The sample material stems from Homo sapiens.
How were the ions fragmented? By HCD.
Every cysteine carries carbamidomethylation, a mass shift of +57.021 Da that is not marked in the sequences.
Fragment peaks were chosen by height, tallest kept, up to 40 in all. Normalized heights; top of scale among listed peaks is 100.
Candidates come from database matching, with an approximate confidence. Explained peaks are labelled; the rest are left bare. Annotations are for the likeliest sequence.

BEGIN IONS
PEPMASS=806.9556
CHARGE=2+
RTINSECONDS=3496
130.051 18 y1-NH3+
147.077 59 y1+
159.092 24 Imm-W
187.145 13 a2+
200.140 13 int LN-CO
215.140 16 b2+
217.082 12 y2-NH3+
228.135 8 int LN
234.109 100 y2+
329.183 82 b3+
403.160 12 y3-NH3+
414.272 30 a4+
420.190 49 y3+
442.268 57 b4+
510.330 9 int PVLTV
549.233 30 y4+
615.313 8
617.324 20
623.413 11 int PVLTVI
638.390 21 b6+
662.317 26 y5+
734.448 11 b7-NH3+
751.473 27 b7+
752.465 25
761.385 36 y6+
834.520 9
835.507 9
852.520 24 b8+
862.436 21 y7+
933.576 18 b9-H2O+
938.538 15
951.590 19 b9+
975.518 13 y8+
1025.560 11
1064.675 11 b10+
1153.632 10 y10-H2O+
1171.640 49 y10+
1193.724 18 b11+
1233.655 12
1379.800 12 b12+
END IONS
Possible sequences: {"TLNIPVLTVIEWSQ": "secure, 99%"}
Mods: none; Chemical formula: C75H121N17O22; Intensity explained: 89%; Source protein: Lysosome membrane protein 2 (SCARB2, Q14108); Protein's organism: Homo sapiens; Measured neutral mass: 1611.897 Da; Order not shown by the fragments: T1-L2, P5-V6